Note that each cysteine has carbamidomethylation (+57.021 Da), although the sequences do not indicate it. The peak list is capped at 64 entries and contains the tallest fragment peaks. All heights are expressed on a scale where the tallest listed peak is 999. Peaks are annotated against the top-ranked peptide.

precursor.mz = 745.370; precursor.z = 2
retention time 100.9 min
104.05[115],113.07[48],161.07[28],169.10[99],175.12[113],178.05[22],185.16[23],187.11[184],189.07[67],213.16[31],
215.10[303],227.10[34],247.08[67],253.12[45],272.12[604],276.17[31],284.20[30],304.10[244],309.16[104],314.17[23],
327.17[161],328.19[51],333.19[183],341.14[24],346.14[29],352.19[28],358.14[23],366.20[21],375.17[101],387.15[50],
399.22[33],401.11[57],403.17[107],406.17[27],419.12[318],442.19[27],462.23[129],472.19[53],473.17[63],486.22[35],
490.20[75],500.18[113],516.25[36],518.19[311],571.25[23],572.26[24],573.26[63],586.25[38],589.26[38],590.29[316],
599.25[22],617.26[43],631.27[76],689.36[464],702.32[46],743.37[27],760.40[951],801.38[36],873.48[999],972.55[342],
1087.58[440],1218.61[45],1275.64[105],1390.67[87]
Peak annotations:
ion	m/z
y1	175.12
y2	276.17
y3	333.19
y4	462.23
y5	590.29
y6	689.36
y7	760.40
y8	873.48
y9	972.55
y10	1087.58
y11	1218.61
y12	1275.64
y13	1390.67
b2	215.10
b3	272.12
b4	403.17
b5	518.19
b6	617.26
b8	801.38
y5-NH3	573.26
y7-NH3	743.37
b5-H2O	500.18
b6-H2O	599.25
a2	187.11
a4	375.17
a5	490.20
a6	589.26
internal GM-CO	161.07
internal VL-CO	185.16
internal GM	189.07
internal VL	213.16
internal MD	247.08
internal VLA	284.20
internal DGM	304.10
internal DVL	328.19
internal MDV	346.14
internal DVLA	399.22
internal DGMD	419.12
immonium M	104.05
Call: VDGMDVLAVQEGTR
How sure: near certain, 99%
PTMs: none
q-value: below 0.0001
Precursor neutral mass: 1488.725 Da

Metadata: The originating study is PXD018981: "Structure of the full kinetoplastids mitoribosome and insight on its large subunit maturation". The study's record names Leishmania tarentolae and Trypanosoma cruzi cruzi. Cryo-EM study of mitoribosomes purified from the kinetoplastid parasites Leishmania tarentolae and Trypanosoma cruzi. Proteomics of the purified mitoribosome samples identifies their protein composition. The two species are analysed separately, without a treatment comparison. Digestion of the proteins employed trypsin. These spectra were measured on Q Exactive.